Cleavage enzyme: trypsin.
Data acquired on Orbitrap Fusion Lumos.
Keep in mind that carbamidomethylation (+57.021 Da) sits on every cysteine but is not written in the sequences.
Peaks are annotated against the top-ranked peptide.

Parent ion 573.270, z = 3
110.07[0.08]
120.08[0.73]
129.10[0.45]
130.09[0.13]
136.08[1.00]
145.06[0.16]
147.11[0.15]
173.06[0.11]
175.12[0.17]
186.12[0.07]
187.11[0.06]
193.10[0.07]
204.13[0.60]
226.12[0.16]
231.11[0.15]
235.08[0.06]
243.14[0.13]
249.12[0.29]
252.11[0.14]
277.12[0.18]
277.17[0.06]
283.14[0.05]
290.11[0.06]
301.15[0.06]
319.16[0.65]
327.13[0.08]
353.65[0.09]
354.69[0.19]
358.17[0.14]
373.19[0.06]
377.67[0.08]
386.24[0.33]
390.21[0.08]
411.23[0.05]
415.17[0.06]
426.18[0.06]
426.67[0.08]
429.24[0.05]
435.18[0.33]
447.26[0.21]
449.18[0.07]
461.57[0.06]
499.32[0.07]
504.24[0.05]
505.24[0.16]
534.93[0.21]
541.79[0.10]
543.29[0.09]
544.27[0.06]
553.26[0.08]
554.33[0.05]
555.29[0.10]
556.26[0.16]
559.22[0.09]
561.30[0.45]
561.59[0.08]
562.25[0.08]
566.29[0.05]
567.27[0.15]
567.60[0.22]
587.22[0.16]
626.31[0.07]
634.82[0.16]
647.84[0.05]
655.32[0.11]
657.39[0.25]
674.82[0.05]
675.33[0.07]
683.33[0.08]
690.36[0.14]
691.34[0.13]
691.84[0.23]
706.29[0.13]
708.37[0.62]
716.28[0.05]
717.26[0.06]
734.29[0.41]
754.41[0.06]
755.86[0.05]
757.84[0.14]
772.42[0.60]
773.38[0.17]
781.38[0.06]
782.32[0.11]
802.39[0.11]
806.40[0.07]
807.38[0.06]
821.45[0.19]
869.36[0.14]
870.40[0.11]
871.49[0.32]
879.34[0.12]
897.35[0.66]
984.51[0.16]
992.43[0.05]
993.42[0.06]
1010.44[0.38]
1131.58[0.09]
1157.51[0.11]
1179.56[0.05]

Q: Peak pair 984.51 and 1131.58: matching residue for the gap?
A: gap=147.07; residue=phenylalanine (F); residue mass=147.07

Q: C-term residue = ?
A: Lysine, i.e. K.

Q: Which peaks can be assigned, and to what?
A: 147.11 -> y1 | 204.13 -> y2 | 319.16 -> y3 | 447.26 -> y4 | 561.30 -> y5 | 708.37 -> y6 | 354.69 -> y6++ | 821.45 -> y7 | 411.23 -> y7++ | 984.51 -> y8 | 1131.58 -> y9 | 566.29 -> y9++ | 634.82 -> y10++ | 691.84 -> y11++ | 461.57 -> y11+++ | 773.38 -> y12++ | 534.93 -> y13+++ | 173.06 -> b2 | 587.22 -> b5 | 734.29 -> b6 | 897.35 -> b7 | 449.18 -> b7++ | 1010.44 -> b8 | 1157.51 -> b9 | 757.84 -> b12++ | 129.10 -> y1-H2O | 130.09 -> y1-NH3 | 186.12 -> y2-H2O | 187.11 -> y2-NH3 | 301.15 -> y3-H2O | 429.24 -> y4-H2O | 543.29 -> y5-H2O | 544.27 -> y5-NH3 | 690.36 -> y6-H2O | 691.34 -> y6-NH3 | 626.31 -> y10-NH3++ | 683.33 -> y11-NH3++ | 716.28 -> b6-H2O | 717.26 -> b6-NH3 | 879.34 -> b7-H2O | 992.43 -> b8-H2O | 993.42 -> b8-NH3 | 145.06 -> a2 | 559.22 -> a5 | 706.29 -> a6 | 869.36 -> a7 | 567.27 -> prec-H2O+++ | 567.60 -> prec-NH3+++ | 243.14 -> int(NK) | 252.11 -> int(NH) | 358.17 -> int(NKD) | 390.21 -> int(FNK) | 415.17 -> int(YNH) | 505.24 -> int(FNKD) | 110.07 -> imm H | 120.08 -> imm F | 136.08 -> imm Y

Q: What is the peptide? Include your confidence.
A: DGYNHFYLFNKDGK (almost certain)